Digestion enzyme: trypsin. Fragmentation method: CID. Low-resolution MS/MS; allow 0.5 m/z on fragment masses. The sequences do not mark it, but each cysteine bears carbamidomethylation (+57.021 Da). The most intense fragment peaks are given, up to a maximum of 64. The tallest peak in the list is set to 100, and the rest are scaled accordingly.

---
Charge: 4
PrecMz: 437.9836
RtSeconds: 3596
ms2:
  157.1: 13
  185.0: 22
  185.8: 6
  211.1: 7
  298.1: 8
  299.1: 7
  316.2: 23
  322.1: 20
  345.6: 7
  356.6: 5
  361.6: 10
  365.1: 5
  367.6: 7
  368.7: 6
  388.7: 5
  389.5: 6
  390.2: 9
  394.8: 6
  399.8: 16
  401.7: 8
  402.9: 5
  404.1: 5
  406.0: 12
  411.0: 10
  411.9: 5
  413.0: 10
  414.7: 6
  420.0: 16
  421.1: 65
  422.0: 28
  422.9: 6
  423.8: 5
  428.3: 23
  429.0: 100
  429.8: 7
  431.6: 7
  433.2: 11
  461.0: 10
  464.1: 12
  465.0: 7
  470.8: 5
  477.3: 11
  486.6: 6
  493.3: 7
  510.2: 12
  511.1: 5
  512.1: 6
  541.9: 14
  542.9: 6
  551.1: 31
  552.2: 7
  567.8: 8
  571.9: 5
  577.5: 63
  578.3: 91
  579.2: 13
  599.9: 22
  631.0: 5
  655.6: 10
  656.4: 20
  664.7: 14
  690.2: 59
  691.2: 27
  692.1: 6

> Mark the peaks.
ion	m/z
y2 +FR	322.1
y3 +V	421.1
y5++ +PL	316.2
y8++ +IKF	510.2
b11++	664.7
y1-H2O	157.1
b3 or b7-H2O++	413.0

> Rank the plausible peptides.
QFHSDDIKFPLVFR
Est. probability: 0.99

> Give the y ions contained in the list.
y2, y3, y5 and y8.

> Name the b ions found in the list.
b11.

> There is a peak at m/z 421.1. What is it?
mz=421.1; ion=y3; description=the last 3 residues (VFR), charge 1+

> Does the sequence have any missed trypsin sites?
Cleavage did not occur after K8; the total is 1.